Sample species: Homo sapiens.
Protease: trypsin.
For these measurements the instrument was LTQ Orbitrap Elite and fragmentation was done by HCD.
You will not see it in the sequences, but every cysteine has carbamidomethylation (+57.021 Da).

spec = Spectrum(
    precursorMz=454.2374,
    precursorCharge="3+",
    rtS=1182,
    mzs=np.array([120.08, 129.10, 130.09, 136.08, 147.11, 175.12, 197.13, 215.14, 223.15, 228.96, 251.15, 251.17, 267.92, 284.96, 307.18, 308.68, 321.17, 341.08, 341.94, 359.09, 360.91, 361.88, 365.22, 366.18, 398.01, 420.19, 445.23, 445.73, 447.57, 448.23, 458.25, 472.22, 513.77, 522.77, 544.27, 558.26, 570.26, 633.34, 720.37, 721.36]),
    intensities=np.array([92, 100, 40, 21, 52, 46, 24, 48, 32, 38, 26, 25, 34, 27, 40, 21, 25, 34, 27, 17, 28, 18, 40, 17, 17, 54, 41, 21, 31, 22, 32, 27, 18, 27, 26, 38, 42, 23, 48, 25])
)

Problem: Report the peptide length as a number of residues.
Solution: 11 residues long.

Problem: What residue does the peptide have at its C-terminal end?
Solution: It is lysine (K).

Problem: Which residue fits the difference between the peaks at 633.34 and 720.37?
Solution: A residue mass of 87.03, that of serine (S), matches the observed gap of 87.03.

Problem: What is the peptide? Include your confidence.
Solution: HLDKFSSYHVK (99%)

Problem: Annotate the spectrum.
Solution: 129.10 = y1-H2O, 120.08 = immonium F, 147.11 = y1, 720.37 = y6, 130.09 = y1-NH3, 558.26 = b9²⁺, 223.15 = a2, 251.15 = b2, 321.17 = b5²⁺, 633.34 = y5, 448.23 = precursor-H2O³⁺, 136.08 = immonium Y, 366.18 = b3

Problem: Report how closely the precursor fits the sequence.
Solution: Against the calculated m/z of 454.2385, the error is -2.3 ppm.

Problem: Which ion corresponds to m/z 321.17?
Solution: m/z 321.17 is assigned as b5²⁺, that is, the first 5 residues (HLDKF), charge 2+.

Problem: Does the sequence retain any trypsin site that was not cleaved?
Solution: The count is 1, after K4.

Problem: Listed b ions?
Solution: b2, b3, b5 and b9.